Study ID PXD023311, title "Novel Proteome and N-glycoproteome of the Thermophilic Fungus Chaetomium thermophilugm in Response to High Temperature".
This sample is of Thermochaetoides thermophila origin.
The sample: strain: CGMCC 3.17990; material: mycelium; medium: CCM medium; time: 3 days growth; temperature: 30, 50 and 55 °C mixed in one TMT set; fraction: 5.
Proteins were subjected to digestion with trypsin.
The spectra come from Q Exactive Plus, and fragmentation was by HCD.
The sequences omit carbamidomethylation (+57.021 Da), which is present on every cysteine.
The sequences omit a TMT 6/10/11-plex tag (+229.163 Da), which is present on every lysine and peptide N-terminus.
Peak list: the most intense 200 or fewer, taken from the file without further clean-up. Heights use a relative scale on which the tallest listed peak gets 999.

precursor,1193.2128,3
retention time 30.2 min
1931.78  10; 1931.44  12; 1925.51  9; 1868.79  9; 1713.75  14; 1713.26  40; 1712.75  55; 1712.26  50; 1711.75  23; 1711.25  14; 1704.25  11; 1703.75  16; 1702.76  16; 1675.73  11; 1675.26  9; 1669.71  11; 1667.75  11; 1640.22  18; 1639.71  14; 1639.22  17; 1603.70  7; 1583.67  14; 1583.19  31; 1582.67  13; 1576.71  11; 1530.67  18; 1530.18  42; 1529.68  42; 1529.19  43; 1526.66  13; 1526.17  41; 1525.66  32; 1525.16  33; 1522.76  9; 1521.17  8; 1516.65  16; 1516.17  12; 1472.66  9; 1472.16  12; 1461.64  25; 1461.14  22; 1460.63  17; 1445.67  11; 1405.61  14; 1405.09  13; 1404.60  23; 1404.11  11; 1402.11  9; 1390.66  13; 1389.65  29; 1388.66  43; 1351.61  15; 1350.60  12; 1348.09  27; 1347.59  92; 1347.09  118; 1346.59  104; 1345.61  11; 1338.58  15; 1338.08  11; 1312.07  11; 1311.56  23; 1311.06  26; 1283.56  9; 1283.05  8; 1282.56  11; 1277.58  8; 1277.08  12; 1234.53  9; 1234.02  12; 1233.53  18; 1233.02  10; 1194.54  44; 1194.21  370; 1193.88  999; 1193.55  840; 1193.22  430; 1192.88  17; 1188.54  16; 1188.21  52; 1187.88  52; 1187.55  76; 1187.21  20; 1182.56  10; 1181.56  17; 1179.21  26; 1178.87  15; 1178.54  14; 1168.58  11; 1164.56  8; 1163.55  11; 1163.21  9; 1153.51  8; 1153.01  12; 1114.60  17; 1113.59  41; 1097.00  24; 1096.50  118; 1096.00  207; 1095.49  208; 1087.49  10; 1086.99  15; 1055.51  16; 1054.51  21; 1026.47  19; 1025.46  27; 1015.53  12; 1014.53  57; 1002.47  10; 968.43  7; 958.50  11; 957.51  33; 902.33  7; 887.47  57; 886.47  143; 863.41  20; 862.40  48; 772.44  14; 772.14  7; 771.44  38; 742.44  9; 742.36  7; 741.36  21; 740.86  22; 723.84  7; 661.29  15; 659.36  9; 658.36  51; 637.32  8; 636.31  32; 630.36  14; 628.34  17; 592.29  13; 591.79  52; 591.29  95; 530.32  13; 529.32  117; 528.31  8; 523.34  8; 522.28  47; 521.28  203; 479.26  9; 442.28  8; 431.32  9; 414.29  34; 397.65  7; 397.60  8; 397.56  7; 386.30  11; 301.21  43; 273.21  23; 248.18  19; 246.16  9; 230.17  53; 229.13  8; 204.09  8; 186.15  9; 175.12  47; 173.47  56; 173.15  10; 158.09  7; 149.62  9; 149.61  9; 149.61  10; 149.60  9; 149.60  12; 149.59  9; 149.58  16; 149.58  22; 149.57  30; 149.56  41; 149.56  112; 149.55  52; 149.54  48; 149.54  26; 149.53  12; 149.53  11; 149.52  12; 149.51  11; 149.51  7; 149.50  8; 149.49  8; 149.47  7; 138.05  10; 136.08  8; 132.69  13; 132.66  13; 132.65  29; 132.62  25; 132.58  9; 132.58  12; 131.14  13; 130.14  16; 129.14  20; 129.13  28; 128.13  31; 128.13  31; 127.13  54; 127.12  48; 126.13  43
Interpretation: ALDELDAGVCDGMTYQEIADRYPEDFQAR (prob. 99%)
Calculated monoisotopic mass: 3576.6340 Da
Mass error: -4.9 ppm
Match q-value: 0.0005
Order taken from the database: T14-E17, I18-D20, P23-E24, F26-Q27
Marked peaks: {"126.13": "tag reporter", "127.12": "tag reporter", "127.13": "tag reporter", "128.13": "tag reporter", "128.13": "tag reporter", "129.13": "tag reporter", "129.14": "tag reporter", "130.14": "tag reporter", "131.14": "tag reporter", "136.08": "immonium Y", "158.09": "y(1)-NH3", "175.12": "y(1)", "229.13": "y(2)-NH3", "230.17": "cleaved tag", "246.16": "y(2)", "273.21": "a(1)", "301.21": "b(1)", "386.30": "a(2)", "414.29": "b(2)", "521.28": "y(4)", "522.28": "y(4) iso1", "529.32": "b(3)", "530.32": "b(3) iso1", "591.29": "y(9)^2+", "591.79": "y(9)^2+ iso1", "592.29": "y(9)^2+ iso2", "630.36": "a(4)", "636.31": "y(5)", "658.36": "b(4)", "659.36": "b(4) iso1", "740.86": "y(12)^2+", "741.36": "y(12)^2+ iso1", "771.44": "b(5)", "772.44": "b(5) iso1", "862.40": "y(7)", "863.41": "y(7) iso1", "886.47": "b(6)", "887.47": "b(6) iso1", "957.51": "b(7)", "958.50": "b(7) iso1", "1014.53": "b(8)", "1015.53": "b(8) iso1", "1025.46": "y(8)", "1026.47": "y(8) iso1", "1086.99": "y(18)-NH3^2+", "1087.49": "y(18)-NH3^2+ iso1", "1095.49": "y(18)^2+", "1096.00": "y(18)^2+ iso1", "1096.50": "y(18)^2+ iso2", "1097.00": "y(18)^2+ iso3", "1113.59": "b(9)", "1114.60": "b(9) iso1", "1153.01": "y(19)^2+", "1153.51": "y(19)^2+ iso1", "1181.56": "y(9)", "1182.56": "y(9) iso1", "1187.21": "p-H2O^3+", "1187.55": "p-NH3^3+", "1187.88": "p-NH3^3+ iso1", "1188.21": "p-NH3^3+ iso2", "1188.54": "p-NH3^3+ iso3", "1193.22": "p^3+", "1193.55": "p^3+ iso1", "1193.88": "p^3+ iso2", "1194.21": "p^3+ iso3", "1233.02": "y(20)^2+", "1233.53": "y(20)^2+ iso1", "1234.02": "y(20)^2+ iso2", "1234.53": "y(20)^2+ iso3", "1277.08": "b(21)^2+", "1277.58": "b(21)^2+ iso1", "1282.56": "y(21)^2+", "1311.06": "y(22)^2+", "1311.56": "y(22)^2+ iso1", "1312.07": "y(22)^2+ iso2", "1338.08": "y(23)-NH3^2+", "1338.58": "y(23)-NH3^2+ iso1", "1346.59": "y(23)^2+", "1347.09": "y(23)^2+ iso1", "1347.59": "y(23)^2+ iso2", "1348.09": "y(23)^2+ iso3", "1350.60": "y(11)-NH3", "1351.61": "y(11)-NH3 iso1", "1388.66": "b(11)", "1389.65": "b(11) iso1", "1390.66": "b(11) iso2", "1404.11": "y(24)^2+", "1445.67": "b(12)", "1460.63": "y(25)^2+", "1461.14": "y(25)^2+ iso1", "1461.64": "y(25)^2+ iso2", "1516.17": "y(26)-H2O^2+", "1525.16": "y(26)^2+", "1525.66": "y(26)^2+ iso1", "1526.17": "y(26)^2+ iso2", "1526.66": "y(26)^2+ iso3", "1529.19": "b(25)^2+", "1529.68": "b(25)^2+ iso1", "1530.18": "b(25)^2+ iso2", "1530.67": "b(25)^2+ iso3", "1576.71": "b(13)", "1582.67": "y(27)^2+", "1639.22": "y(28)^2+"}